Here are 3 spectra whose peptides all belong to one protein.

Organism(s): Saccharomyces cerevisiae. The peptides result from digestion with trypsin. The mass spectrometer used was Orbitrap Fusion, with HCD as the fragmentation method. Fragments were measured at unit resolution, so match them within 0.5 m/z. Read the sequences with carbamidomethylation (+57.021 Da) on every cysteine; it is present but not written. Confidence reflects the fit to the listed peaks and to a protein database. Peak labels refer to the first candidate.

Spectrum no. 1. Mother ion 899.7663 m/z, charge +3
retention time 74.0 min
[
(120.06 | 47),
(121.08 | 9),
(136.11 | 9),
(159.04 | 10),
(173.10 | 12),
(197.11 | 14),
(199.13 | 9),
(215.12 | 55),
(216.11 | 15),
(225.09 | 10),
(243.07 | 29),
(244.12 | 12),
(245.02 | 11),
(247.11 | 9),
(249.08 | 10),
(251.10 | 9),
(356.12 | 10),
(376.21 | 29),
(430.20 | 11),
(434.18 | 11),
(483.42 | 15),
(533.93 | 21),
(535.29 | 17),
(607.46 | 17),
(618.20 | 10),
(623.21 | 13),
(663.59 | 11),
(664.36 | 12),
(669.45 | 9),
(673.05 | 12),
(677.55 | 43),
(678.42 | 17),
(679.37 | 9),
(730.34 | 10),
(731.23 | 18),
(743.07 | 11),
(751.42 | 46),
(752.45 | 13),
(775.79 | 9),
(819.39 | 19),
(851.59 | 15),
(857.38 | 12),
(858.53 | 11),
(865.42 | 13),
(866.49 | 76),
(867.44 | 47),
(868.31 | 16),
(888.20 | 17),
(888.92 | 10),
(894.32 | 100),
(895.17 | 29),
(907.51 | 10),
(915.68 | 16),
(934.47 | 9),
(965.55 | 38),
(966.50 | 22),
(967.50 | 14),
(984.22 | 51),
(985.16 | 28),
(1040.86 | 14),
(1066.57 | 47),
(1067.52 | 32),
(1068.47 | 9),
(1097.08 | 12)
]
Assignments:
535.29  y4
664.36  y5
751.42  y6
376.21  y6++
866.49  y7
965.55  y8
483.42  y8++
1066.57  y9
533.93  y9++
607.46  y10++
673.05  y11++
730.34  y12++
851.59  y14++
915.68  y15++
984.22  y16++
243.07  b2
618.20  b5
731.23  b6
677.55  b11++
743.07  b12++
225.09  b2-H2O
356.12  b3-H2O
215.12  a2
434.18  y3 or y7++
120.06  immonium F
752.45  y6 13C
867.44  y7 13C
966.50  y8 13C
1067.52  y9 13C
Candidate sequences:
  ELMDEIHQLEDMFTVDSETLR(+10.01)K(+8.01), probability 99%

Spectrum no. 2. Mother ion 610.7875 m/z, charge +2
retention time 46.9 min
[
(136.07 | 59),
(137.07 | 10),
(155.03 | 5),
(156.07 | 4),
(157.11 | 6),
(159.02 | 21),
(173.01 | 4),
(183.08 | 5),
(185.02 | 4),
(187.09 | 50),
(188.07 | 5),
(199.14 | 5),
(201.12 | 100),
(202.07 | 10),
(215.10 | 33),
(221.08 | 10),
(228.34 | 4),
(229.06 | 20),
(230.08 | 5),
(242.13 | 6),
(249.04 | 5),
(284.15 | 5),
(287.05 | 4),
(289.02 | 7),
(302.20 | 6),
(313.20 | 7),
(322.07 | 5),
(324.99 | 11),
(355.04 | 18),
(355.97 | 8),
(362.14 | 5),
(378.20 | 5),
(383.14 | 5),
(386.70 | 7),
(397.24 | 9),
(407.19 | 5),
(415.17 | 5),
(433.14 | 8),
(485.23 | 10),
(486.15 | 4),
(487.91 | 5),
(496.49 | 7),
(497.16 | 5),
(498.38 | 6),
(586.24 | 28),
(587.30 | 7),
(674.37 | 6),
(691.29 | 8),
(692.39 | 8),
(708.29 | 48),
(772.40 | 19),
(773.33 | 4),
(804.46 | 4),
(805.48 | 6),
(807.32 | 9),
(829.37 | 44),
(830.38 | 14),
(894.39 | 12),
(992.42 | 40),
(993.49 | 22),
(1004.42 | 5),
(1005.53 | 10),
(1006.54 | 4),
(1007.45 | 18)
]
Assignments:
155.03  y1
242.13  y2
313.20  y3
485.23  y5
586.24  y6
772.40  y7
386.70  y7++
829.37  y8
415.17  y8++
992.42  y9
229.06  b2
201.12  a2
708.29  a6
136.07  immonium Y
159.02  immonium W
486.15  y5 13C
587.30  y6 13C
773.33  y7 13C
830.38  y8 13C
993.49  y9 13C
Candidate sequences:
  DIYGWTGDASK(+8.01), probability 99%

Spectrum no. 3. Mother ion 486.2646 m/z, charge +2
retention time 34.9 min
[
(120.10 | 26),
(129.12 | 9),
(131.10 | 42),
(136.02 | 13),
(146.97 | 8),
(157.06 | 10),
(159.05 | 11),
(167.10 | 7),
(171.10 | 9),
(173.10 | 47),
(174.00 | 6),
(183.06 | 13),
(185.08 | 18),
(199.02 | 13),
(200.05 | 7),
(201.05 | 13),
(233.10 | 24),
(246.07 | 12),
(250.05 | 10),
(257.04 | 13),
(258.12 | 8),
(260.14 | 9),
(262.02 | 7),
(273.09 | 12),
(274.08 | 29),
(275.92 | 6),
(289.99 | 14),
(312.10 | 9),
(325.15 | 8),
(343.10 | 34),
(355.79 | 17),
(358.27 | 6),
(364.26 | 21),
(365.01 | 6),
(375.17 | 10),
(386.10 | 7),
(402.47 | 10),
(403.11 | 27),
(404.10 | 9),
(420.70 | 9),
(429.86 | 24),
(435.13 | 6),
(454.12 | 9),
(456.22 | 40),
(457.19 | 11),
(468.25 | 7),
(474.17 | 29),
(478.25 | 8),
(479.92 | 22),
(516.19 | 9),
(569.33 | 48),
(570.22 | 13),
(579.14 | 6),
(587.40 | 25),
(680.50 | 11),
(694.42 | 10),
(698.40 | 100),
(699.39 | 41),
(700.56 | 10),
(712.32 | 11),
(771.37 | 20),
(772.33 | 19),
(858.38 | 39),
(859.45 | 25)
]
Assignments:
185.08  y1
343.10  y3
456.22  y4
569.33  y5
698.40  y6
858.38  y7
429.86  y7++
274.08  b2
403.11  b3
516.19  b4
167.10  y1-H2O
325.15  y3-H2O
386.10  b3-NH3
246.07  a2
375.17  a3
404.10  b3 13C
457.19  y4 13C
570.22  y5 13C
699.39  y6 13C
859.45  y7 13C
Candidate sequences:
  LCELIGTR(+10.01), probability 99%

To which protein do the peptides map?
Hexokinase-1 (HXK1, P04806).

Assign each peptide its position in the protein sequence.
ELMDEIHQLEDMFTVDSETLRK (22-43), LCELIGTR (384-391), DIYGWTGDASK (437-447).

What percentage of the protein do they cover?
The protein has 485 residues and they cover 41 of them (8%).